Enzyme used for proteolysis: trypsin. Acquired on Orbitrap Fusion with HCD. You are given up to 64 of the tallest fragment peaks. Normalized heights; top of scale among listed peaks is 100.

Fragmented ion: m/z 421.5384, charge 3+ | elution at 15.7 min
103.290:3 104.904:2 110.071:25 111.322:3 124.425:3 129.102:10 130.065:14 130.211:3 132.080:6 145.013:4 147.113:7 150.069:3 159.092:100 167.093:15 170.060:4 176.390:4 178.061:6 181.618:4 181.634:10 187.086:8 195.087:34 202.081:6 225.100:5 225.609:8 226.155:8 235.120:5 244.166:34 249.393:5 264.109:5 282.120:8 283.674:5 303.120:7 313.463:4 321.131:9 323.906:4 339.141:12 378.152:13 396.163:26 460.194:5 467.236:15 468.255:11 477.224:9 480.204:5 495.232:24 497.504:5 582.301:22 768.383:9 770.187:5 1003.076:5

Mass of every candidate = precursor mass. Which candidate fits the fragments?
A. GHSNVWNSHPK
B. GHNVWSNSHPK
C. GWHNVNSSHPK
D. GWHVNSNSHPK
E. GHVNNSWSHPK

A: GHSNVWNSHPK. b and y ions matched in the spectrum: 9 for A, 5 for B, 3 for C, 4 for D and 4 for E.

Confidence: confident
Matched peaks:
| m/z | ion |
|---|---|
| 147.11 | y1 |
| 244.17 | y2 |
| 468.26 | y4 |
| 582.30 | y5 |
| 768.38 | y6 |
| 195.09 | b2 |
| 282.12 | b3 |
| 396.16 | b4 |
| 495.23 | b5 |
| 129.10 | y1-H2O |
| 226.16 | y2-H2O |
| 264.11 | b3-H2O |
| 378.15 | b4-H2O |
| 477.22 | b5-H2O |
| 167.09 | a2 |
| 467.24 | a5 |
| 202.08 | internal SN |
| 225.10 | internal HS |
| 235.12 | internal HP |
| 321.13 | internal HSN-H2O |
| 339.14 | internal HSN |
| 110.07 | imm. H |
| 159.09 | imm. W |